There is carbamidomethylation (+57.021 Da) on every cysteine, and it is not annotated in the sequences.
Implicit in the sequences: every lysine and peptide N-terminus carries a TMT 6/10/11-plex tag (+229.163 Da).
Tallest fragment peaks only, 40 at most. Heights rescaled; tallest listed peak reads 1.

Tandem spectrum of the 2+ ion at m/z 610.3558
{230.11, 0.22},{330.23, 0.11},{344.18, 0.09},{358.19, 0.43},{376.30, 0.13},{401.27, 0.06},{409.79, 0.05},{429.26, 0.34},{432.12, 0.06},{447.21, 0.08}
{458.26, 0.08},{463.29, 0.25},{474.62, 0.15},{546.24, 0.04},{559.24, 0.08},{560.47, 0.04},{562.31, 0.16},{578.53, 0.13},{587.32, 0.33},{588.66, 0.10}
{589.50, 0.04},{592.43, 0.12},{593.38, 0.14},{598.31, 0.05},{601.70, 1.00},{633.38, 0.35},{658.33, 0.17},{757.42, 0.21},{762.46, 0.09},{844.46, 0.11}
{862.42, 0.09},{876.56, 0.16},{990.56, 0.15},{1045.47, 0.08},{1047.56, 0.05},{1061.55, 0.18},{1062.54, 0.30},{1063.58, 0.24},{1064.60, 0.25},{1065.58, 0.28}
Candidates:
* NNEAVSK [99%]
Modified residues: only the fixed ones
Molecular formula: C46[13C]8H92N12[15N]2O17
Theoretical neutral mass: 1218.6974 Da
Intensity explained: 52%
Cleavages seen: 6 of 6
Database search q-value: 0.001
Measured neutral mass: 1218.697 Da
Peak identities: 344.18 is b1 | 358.19 is y1-H2O | 376.30 is y1 | 458.26 is b2 | 463.29 is y2 | 559.24 is a3 | 562.31 is y3 | 587.32 is b3 | 601.70 is precursor-H2O^2+ | 633.38 is y4 | 658.33 is b4 | 757.42 is b5 | 762.46 is y5 | 844.46 is b6 | 876.56 is y6

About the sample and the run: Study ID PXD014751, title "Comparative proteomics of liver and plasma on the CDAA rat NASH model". The sample originates from Rattus norvegicus. Sample details: strain: Han Wistar (RjHan:WI); time: 12 weeks on diet; diet: CDAA and CSAA animals mixed in one TMT plex. The enzyme used for digestion was trypsin. The mass spectrometer used was Orbitrap Fusion Lumos, with CID as the fragmentation method. Expect fragment mass errors of up to 0.5 m/z.